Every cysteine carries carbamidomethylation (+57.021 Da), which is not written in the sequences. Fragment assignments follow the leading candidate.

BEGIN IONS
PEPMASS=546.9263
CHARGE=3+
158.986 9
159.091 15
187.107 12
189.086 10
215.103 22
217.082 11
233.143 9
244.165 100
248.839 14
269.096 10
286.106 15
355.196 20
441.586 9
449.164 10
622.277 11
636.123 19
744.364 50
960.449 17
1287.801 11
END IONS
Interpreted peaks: Imm-W 159.091; y3 2+ 187.107; internal ST 189.086; b2 215.103; internal SE 217.082; y2 244.165; y3-H2O 355.196; y6 744.364; y8 960.449
Proposed sequence: VDSTYLSEANWEPK
Reliability: 0.90
Also possible: none close
PTMs: none | Formula: C73H107N17O26 | Theoretical neutral mass: 1637.7573 Da | Error: -0.1 ppm | Share of listed intensity explained: 69% | Backbone bonds with an ion: 5 of 13 | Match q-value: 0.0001 | Source protein: PERMeable eggshell (perm-4, O44144)

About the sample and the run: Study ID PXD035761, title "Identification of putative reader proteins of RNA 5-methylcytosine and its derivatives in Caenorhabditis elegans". The sample analysed here came from Caenorhabditis elegans. Proteolysis: trypsin. Instrument: Q Exactive. Fragments with a clear isotope pattern were recalculated as singly charged ions.